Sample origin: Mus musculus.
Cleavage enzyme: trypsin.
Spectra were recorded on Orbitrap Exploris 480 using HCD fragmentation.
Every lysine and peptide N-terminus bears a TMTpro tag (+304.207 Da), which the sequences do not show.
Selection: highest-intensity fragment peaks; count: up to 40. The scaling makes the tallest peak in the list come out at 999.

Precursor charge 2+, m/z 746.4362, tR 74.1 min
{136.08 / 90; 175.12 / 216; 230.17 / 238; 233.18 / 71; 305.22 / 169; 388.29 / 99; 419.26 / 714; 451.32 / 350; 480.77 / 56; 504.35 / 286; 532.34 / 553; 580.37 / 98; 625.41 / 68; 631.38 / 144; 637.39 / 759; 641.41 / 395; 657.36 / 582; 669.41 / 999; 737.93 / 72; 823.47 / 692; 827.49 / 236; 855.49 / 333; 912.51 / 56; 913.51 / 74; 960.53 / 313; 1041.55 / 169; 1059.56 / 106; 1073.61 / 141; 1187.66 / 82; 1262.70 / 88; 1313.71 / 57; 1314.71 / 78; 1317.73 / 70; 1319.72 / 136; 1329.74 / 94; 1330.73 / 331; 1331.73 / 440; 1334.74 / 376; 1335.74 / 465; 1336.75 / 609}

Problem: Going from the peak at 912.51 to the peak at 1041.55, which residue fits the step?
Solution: Spacing 129.04 -> glutamate (E), residue mass 129.04.

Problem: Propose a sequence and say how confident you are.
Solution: NLHWGEK
Conf.: very high, 99%

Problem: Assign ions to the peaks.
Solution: 451.32 [y1], 580.37 [y2], 637.39 [y3], 823.47 [y4], 960.53 [y5], 480.77 [y5 2+], 1073.61 [y6], 419.26 [b1], 532.34 [b2], 669.41 [b3], 855.49 [b4], 912.51 [b5], 1041.55 [b6], 504.35 [a2], 641.41 [a3], 827.49 [a4], 737.93 [precursor-NH3 2+], 305.22 [tag ion]

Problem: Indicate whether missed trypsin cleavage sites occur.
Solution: There are none.

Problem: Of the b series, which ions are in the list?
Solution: b1, b2, b3, b4, b5 and b6.

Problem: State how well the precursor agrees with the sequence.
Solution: From the calculated m/z, 746.4318, an error of +5.9 ppm follows.